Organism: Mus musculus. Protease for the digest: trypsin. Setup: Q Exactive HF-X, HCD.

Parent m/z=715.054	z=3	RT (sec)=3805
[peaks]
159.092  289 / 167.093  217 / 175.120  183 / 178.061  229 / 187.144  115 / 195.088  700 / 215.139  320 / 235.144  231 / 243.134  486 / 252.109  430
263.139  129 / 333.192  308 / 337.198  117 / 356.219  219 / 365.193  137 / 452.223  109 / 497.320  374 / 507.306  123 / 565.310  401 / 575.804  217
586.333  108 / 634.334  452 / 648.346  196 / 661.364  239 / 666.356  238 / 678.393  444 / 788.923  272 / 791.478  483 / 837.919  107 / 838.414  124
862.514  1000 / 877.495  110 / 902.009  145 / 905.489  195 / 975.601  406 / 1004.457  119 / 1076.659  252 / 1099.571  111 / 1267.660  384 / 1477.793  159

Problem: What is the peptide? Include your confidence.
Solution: GHGLSITPLPAGHMIGGTIWK (prob. 99%)

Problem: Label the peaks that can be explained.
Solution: 159.09 immonium W; 167.09 a2; 187.14 int IT-CO; 195.09 b2; 215.14 int IT; 252.11 b3; 333.19 y2; 337.20 a4; 365.19 b4; 452.22 b5; 565.31 b6; 586.33 y5-H2O; 634.33 y12++; 648.35 b7-H2O; 661.36 y6; 666.36 b7; 905.49 y8; 1099.57 y10; 1267.66 y12; 1477.79 y14